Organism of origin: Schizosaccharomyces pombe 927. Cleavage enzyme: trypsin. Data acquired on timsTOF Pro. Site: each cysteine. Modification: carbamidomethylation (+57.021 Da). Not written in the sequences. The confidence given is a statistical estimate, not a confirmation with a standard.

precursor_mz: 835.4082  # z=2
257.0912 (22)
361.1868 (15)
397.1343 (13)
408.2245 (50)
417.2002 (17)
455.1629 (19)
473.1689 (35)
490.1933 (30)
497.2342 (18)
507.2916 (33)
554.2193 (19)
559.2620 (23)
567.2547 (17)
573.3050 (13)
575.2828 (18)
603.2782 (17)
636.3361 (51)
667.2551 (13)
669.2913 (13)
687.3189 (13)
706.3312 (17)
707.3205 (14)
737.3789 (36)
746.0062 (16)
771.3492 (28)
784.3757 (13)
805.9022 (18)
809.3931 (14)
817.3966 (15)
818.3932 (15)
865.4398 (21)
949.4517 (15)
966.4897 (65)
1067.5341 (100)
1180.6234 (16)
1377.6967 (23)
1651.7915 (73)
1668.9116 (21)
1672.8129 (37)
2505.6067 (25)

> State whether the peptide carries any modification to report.
No, there is none to report.

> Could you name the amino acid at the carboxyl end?
K = lysine.

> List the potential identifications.
WSTDLTTQTEVFNK
ID confidence: high, 99%

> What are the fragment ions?
int. VFN 361.1868; y3 408.2245; int. STDL 417.2002; b4 490.1933; y4 507.2916; a5 575.2828; b5 603.2782; y5 636.3361; y6 737.3789; y7 865.4398; y8 966.4897; y9 1067.5341; y10 1180.6234

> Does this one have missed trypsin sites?
None were missed.